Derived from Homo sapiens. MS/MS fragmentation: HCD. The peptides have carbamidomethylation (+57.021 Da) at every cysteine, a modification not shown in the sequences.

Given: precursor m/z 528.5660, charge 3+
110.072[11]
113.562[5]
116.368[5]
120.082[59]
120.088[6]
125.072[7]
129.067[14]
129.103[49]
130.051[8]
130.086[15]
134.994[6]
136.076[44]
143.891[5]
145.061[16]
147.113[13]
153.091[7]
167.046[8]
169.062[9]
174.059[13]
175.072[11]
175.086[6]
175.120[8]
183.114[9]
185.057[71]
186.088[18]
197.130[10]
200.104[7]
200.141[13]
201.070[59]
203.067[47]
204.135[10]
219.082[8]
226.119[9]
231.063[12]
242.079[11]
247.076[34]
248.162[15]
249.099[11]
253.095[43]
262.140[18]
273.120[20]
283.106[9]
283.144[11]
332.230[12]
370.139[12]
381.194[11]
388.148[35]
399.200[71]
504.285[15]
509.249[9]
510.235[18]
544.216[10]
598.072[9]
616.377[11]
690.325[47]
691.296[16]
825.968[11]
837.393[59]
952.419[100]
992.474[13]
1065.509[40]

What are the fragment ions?
147.113 (y1 +K); 262.140 (y2 +D); 399.200 (y3 +H); 200.104 (y3^2); 690.325 (y5 +YQ); 837.393 (y6 +F); 952.419 (y7 +D); 1065.509 (y8 +I); 247.076 (b2 +MD); 129.103 (y1-H2O); 130.086 (y1-NH3); 381.194 (y3-H2O); 509.249 (y4-H2O); 510.235 (y4-NH3); 219.082 (a2); 145.061 (int. SG); 175.072 (int. DS-CO); 185.057 (int. DS-H2O); 186.088 (int. GQ); 203.067 (int. DS); 253.095 (int. HD); 273.120 (int. SGQ); 388.148 (int. DSGQ); 544.216 (int. YQHD); 110.072 (H immonium); 120.082 (F immonium); 136.076 (Y immonium)

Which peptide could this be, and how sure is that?
1. MDSGQIDFYQHDK (confidence 99%)

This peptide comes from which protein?
Glucocorticoid modulatory element-binding protein 1 (GMEB1, Q9Y692), residues 160 to 172.